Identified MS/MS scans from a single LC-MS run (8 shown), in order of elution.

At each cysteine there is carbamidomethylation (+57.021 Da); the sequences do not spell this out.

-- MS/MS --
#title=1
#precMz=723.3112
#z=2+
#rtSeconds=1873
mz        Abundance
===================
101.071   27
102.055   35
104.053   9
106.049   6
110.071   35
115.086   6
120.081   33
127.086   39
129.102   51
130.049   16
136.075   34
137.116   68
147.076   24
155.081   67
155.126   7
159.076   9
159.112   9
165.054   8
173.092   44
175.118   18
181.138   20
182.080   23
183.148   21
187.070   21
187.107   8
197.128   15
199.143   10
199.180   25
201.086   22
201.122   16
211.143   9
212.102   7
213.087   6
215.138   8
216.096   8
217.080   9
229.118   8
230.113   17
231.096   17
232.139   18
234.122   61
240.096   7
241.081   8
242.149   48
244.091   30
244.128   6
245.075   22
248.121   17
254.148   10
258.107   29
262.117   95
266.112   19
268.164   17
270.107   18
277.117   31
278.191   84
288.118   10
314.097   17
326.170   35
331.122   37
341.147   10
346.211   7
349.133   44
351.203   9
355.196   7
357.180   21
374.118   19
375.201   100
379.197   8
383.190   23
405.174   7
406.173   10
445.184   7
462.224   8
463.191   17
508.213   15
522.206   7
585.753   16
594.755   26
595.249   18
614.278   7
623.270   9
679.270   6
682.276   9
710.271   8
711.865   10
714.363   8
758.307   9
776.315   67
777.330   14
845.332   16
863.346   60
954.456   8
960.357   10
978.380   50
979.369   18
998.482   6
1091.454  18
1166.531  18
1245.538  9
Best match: AEGPLDSPSEGHSY
Assignment confidence: 0.99
Share of listed intensity explained: 31%; Protein match: ADP-ribosylation factor GTPase-activating protein 1 (ARFGAP1, Q8N6T3); Position in protein: 298-311; Taxon: Homo sapiens; Measured neutral mass: 1444.608 Da
Matched peaks: 102.055 imm E; 110.071 imm H; 136.075 imm Y; 173.092 a2; 182.080 y1; 201.086 b2; 230.113 a3; 240.096 b3-H2O; 258.107 b3; 268.164 internal GPL; 326.170 internal PLD; 383.190 internal GPLD; 406.173 y3; 445.184 y4-H2O; 463.191 y4; 508.213 internal PSEGH; 585.753 y11-H2O²⁺; 594.755 y11²⁺; 623.270 y12²⁺; 679.270 y6; 758.307 y7-H2O; 776.315 y7; 845.332 y8-H2O; 863.346 y8; 960.357 y9-H2O; 978.380 y9; 1091.454 y10; 1245.538 y12

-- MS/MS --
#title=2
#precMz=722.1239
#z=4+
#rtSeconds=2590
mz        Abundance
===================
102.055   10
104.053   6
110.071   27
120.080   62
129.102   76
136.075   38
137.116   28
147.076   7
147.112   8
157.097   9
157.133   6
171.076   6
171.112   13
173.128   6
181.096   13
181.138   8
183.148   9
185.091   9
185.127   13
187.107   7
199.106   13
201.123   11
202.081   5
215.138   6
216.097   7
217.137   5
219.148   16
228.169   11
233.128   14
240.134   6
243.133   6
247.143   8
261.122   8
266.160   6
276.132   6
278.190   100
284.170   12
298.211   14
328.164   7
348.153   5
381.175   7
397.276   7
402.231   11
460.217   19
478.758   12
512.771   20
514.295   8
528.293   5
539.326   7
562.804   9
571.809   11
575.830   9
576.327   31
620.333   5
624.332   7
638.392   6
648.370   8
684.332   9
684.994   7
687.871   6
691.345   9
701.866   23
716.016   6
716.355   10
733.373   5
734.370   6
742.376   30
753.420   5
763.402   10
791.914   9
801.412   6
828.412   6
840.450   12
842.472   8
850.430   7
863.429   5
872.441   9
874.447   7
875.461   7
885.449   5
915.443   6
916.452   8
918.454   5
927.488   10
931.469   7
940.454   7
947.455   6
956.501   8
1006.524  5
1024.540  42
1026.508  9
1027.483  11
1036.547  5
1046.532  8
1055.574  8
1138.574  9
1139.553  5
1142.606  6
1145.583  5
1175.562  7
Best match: VKSSKGGPGSAVSPYPTFNPSSDVAALHK
Assignment confidence: 0.99
Share of listed intensity explained: 47%; Protein match: Annexin A1 (ANXA1, P04083); Position in protein: 25-53; Taxon: Homo sapiens; Measured neutral mass: 2884.466 Da
Matched peaks: 110.071 imm H; 120.080 imm F; 129.102 y1-H2O; 136.075 imm Y; 147.112 y1; 216.097 internal GSA; 228.169 b2; 266.160 y2-H2O; 284.170 y2; 348.153 internal SPY; 402.231 b4; 460.217 internal PTFN; 478.758 b11²⁺; 512.771 y10²⁺; 528.293 b12²⁺; 539.326 y5; 562.804 b13-H2O²⁺; 571.809 b13²⁺; 620.333 b14²⁺; 638.392 y6; 701.866 b15²⁺; 733.373 y14-H2O²⁺; 742.376 y14²⁺; 753.420 y7; 791.914 b17-H2O²⁺; 840.450 y8; 863.429 y16-H2O²⁺; 872.441 y16²⁺; 874.447 b18²⁺; 927.488 y9; 931.469 b19²⁺; 956.501 b11; 1006.524 y10-H2O; 1024.540 y10; 1055.574 b12; 1138.574 y11; 1142.606 b13

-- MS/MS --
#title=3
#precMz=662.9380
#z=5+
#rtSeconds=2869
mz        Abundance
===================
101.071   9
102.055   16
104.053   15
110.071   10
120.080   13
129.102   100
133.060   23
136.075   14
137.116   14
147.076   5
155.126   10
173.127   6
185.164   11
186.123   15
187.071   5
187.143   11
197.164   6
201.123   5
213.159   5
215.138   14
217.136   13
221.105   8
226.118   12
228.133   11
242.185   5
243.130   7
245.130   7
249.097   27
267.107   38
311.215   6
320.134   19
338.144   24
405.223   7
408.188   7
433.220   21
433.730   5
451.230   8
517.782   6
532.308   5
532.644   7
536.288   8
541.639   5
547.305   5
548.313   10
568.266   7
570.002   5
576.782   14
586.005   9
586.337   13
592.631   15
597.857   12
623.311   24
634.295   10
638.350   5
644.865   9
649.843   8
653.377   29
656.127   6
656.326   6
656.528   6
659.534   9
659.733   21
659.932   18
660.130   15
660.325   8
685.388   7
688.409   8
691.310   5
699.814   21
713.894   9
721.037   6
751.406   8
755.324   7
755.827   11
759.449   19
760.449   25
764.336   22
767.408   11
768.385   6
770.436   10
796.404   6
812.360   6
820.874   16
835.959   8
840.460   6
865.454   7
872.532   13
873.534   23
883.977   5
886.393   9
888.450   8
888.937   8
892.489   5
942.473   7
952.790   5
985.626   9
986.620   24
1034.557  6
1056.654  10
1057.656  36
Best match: KLNVTEQEKIDKLMIEMDGTENKSKFGAN
Assignment confidence: 0.99
Share of listed intensity explained: 35%; Protein match: Alpha-enolase (ENO1, P06733); Position in protein: 81-109; Taxon: Homo sapiens; Measured neutral mass: 3309.654 Da
Matched peaks: 101.071 imm Q; 102.055 imm E; 104.053 imm M; 120.080 imm F; 133.060 y1; 187.071 y2-NH3; 242.185 b2; 408.188 y4; 433.220 y8²⁺; 536.288 y5; 568.266 y11-NH3²⁺; 576.782 y11²⁺; 623.311 y6; 634.295 y12²⁺; 638.350 b16³⁺; 649.843 b11²⁺; 659.534 precursor-NH3⁵⁺; 659.733 precursor-NH3⁵⁺ iso1; 659.932 precursor-NH3⁵⁺ iso2; 660.130 precursor-NH3⁵⁺ iso3; 685.388 b6; 691.310 y13-NH3²⁺; 699.814 y13²⁺; 713.894 b12²⁺; 751.406 y7; 755.324 y14-H2O²⁺; 755.827 y14-NH3²⁺; 764.336 y14²⁺; 770.436 b13²⁺; 796.404 b7-NH3; 812.360 y15-NH3²⁺; 820.874 y15²⁺; 835.959 b14²⁺; 865.454 y8; 883.977 b15-NH3²⁺; 886.393 y16²⁺; 892.489 b15²⁺; 942.473 b8; 952.790 y25³⁺

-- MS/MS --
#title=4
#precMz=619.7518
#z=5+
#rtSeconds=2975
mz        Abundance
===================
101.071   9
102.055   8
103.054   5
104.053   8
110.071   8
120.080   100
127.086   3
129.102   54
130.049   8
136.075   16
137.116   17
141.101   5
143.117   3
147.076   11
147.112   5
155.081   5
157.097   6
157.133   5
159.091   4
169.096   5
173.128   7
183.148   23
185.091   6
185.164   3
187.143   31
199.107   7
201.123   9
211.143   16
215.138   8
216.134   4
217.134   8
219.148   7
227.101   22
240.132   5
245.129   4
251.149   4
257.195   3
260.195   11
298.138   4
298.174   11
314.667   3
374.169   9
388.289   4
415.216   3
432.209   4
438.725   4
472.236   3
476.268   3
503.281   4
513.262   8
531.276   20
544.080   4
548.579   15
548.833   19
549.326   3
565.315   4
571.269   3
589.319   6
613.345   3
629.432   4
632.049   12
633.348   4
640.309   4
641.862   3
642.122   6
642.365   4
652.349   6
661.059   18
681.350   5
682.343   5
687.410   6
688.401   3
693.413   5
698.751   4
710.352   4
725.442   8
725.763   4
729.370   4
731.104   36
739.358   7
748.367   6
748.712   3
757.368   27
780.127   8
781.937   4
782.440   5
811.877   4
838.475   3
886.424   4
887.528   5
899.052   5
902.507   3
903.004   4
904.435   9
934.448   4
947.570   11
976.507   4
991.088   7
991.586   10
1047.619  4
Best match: SKESVPEFPLSPPKKKDLSLEEIQKKL
Assignment confidence: 0.99
Share of listed intensity explained: 43%; Protein match: Stathmin (STMN1, P16949); Position in protein: 28-54; Taxon: Homo sapiens; Measured neutral mass: 3093.723 Da
Matched peaks: 101.071 imm Q; 102.055 imm E; 120.080 imm F; 199.107 b2-NH3; 216.134 b2; 260.195 y2; 298.174 internal PLS; 314.667 b6²⁺; 374.169 internal PEF; 388.289 y3; 432.209 b4; 503.281 a5; 513.262 b5-H2O; 531.276 b5; 629.432 y5; 632.049 y16³⁺; 661.059 y17³⁺; 698.751 y18³⁺; 729.370 a7; 731.104 y19³⁺; 739.358 b7-H2O; 757.368 b7; 780.127 y20³⁺; 886.424 b8-H2O; 887.528 y7; 899.052 y15²⁺; 904.435 b8; 947.570 y16²⁺; 991.088 y17²⁺; 991.586 y17²⁺ iso1; 1047.619 y18²⁺

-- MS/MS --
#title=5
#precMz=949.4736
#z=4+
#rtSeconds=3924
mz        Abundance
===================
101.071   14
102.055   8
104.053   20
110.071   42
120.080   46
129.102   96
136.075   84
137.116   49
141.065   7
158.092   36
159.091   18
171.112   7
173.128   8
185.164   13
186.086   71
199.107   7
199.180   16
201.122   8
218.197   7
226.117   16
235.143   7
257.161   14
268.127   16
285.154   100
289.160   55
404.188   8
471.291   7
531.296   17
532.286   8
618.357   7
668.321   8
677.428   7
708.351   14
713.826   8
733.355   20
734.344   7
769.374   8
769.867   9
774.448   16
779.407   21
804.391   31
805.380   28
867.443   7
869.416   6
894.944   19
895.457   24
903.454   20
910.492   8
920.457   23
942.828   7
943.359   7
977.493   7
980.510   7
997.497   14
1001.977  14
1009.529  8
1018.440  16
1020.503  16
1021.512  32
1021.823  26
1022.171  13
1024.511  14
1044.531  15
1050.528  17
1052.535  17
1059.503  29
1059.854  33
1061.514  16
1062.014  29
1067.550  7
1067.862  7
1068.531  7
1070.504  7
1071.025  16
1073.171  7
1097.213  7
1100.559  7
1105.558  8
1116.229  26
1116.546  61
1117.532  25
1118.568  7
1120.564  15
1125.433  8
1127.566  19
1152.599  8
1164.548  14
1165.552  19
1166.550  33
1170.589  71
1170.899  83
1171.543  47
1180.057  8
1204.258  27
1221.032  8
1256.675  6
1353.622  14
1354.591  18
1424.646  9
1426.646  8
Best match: NAVYGIDAMNPSSRDDFTEFGKLLKDKITQYEK via the M+1 peak
Assignment confidence: 0.90
Share of listed intensity explained: 36%; Protein match: Eukaryotic translation initiation factor 3 subunit J (EIF3J, O75822); Position in protein: 140-172; Taxon: Homo sapiens; Measured neutral mass: 3793.865 Da (M+1 peak)
Matched peaks: 101.071 imm Q; 102.055 imm E; 104.053 imm M; 120.080 imm F; 129.102 y1-H2O; 136.075 imm Y; 158.092 a2; 186.086 b2; 257.161 a3; 268.127 b3-NH3; 285.154 b3; 471.291 internal KITQ; 668.321 y5; 733.355 b7; 804.391 b8; 997.497 y25³⁺; 1024.511 y8; 1059.503 y27³⁺; 1097.213 y28³⁺; 1116.229 y29³⁺; 1170.589 y30³⁺

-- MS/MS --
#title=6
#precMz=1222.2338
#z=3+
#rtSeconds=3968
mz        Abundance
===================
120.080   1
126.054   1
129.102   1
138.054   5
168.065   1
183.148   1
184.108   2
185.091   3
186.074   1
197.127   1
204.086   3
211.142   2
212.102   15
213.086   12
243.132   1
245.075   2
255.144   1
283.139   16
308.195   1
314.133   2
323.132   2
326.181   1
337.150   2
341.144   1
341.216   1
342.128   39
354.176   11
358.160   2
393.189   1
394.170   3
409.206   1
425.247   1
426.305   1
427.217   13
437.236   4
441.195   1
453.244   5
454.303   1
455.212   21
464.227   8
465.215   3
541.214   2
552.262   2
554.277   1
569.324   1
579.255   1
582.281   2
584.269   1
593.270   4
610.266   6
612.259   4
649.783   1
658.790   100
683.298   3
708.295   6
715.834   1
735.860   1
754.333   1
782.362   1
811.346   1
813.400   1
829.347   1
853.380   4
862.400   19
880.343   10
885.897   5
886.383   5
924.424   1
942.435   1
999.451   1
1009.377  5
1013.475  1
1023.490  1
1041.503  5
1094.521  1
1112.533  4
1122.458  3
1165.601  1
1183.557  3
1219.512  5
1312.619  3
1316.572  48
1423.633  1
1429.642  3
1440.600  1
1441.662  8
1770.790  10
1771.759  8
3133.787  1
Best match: LGLGIDEDEVAAEEPNAAVPDEIPPLEGDEDASRM via the M+1 peak
Assignment confidence: 0.90
Share of listed intensity explained: 78%; Protein match: Heat shock protein HSP 90-beta (HSP90AB1, P08238); Position in protein: 686-720; Taxon: Homo sapiens; Measured neutral mass: 3663.680 Da (M+1 peak)
Matched peaks: 183.148 internal IP-CO; 184.108 internal PN-CO; 185.091 internal PD-CO; 197.127 internal VP; 211.142 internal IP; 212.102 internal PN; 213.086 internal PD; 243.132 internal EI; 245.075 internal DE; 283.139 internal PNA; 308.195 internal IPP; 323.132 internal EPN-H2O; 341.144 internal EPN; 341.216 b4; 342.128 internal PDE; 354.176 internal PNAA; 358.160 internal IDE; 393.189 y3; 426.305 a5; 437.236 internal EIPP; 441.195 internal VPDE; 453.244 internal PNAAV; 454.303 b5; 455.212 internal PDEI; 464.227 y4; 552.262 internal PDEIP; 569.324 b6; 579.255 y5; 610.266 y11²⁺; 649.783 y12-H2O²⁺; 658.790 y12²⁺; 708.295 y6; 813.400 b8; 880.343 y8; 885.897 y16²⁺; 924.424 b9-H2O; 942.435 b9; 1009.377 y9; 1023.490 b10-H2O; 1041.503 b10; 1094.521 b11-H2O; 1112.533 b11; 1122.458 y10; 1183.557 b12; 1219.512 y11; 1312.619 b13; 1316.572 y12; 1423.633 b14-H2O; 1429.642 y13; 1441.662 b14; 1770.790 y16

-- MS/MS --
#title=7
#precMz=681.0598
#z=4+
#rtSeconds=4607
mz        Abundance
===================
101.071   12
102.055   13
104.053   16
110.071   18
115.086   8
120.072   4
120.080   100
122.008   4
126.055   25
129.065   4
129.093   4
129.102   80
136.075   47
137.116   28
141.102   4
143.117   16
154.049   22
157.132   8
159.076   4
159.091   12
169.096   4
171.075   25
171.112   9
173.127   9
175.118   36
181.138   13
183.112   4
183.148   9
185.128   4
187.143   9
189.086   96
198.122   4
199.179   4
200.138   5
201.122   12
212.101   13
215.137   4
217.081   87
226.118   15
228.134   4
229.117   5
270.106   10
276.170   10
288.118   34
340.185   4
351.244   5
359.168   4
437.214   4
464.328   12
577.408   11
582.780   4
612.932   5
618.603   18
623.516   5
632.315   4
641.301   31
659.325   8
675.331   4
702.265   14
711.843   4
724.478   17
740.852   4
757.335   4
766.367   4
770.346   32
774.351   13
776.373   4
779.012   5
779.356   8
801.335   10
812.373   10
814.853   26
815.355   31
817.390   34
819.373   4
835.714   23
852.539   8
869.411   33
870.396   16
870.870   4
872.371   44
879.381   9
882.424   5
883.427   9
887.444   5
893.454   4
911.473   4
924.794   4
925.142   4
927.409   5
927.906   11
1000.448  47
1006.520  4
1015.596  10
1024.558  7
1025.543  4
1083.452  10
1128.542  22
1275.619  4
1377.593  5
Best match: SEAVADREDDPNFFKMVEGFFDR
Assignment confidence: 0.99
Share of listed intensity explained: 47%; Protein match: Glutamate dehydrogenase 1, mitochondrial (GLUD1, P00367); Position in protein: 54-76; Taxon: Homo sapiens; Measured neutral mass: 2720.210 Da
Matched peaks: 102.055 imm E; 104.053 imm M; 120.080 imm F; 143.117 internal AV-CO; 171.112 internal AV; 175.118 y1; 189.086 a2; 201.122 internal VE-CO; 212.101 internal PN; 217.081 b2; 229.117 internal VE; 270.106 b3-H2O; 276.170 internal FK; 288.118 b3; 359.168 internal PNF; 437.214 y3; 641.301 y5; 711.843 y11²⁺; 770.346 y6; 779.012 y19³⁺; 817.390 y13²⁺; 835.714 y21³⁺; 869.411 y7; 1000.448 y8; 1128.542 y9; 1275.619 y10

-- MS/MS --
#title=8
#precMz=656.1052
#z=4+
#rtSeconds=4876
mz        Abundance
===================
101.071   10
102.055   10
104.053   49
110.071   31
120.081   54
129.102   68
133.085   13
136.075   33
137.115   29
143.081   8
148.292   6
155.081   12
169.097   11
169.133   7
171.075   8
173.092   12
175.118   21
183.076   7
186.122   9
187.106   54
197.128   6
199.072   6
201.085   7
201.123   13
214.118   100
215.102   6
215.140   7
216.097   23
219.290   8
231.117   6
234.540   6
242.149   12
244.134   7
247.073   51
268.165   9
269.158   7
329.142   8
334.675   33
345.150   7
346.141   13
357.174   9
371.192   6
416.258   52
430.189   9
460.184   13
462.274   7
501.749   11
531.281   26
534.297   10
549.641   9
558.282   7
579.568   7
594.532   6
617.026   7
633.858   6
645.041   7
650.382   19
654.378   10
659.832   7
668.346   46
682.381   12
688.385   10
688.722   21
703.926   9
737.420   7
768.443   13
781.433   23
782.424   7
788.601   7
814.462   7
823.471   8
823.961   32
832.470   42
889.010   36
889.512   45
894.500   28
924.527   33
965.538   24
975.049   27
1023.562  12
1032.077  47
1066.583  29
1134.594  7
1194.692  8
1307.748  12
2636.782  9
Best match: GGVMDVNTALQEVLKTALIHDGLAR
Assignment confidence: 0.99
Share of listed intensity explained: 71%; Protein match: Small ribosomal subunit protein eS12 (RPS12, P25398); Position in protein: 9-33; Taxon: Homo sapiens; Measured neutral mass: 2620.392 Da
Matched peaks: 101.071 imm Q; 102.055 imm E; 104.053 imm M; 110.071 imm H; 155.081 internal TA-H2O; 173.092 internal TA; 175.118 y1; 186.122 a3; 187.106 internal DV-CO; 214.118 b3; 215.102 internal DV; 216.097 internal NT; 231.117 internal VM; 242.149 internal LQ; 247.073 internal MD; 329.142 internal DVN; 334.675 y6²⁺; 345.150 b4; 346.141 internal VMD; 357.174 internal QEV; 371.192 internal LQE; 416.258 y4; 430.189 internal DVNT; 460.184 b5; 531.281 y5; 650.382 y18³⁺; 654.378 y12²⁺; 668.346 y6; 688.385 y19³⁺; 688.722 y19³⁺ iso1; 703.926 y13²⁺; 768.443 y14²⁺; 781.433 y7; 823.471 y15-H2O²⁺; 823.961 y15-NH3²⁺; 832.470 y15²⁺; 889.010 y16²⁺; 889.512 y16²⁺ iso1; 894.500 y8; 924.527 y17²⁺; 965.538 y9; 975.049 y18²⁺; 1023.562 y19-NH3²⁺; 1032.077 y19²⁺; 1066.583 y10; 1194.692 y11; 1307.748 y12

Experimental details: The sample analysed here came from Homo sapiens. Experimental condition: material: cell lysate; method: SILAC, Q Exactive; silac pair: MCF-10A vs MCF-7. Method used for fragmentation: HCD.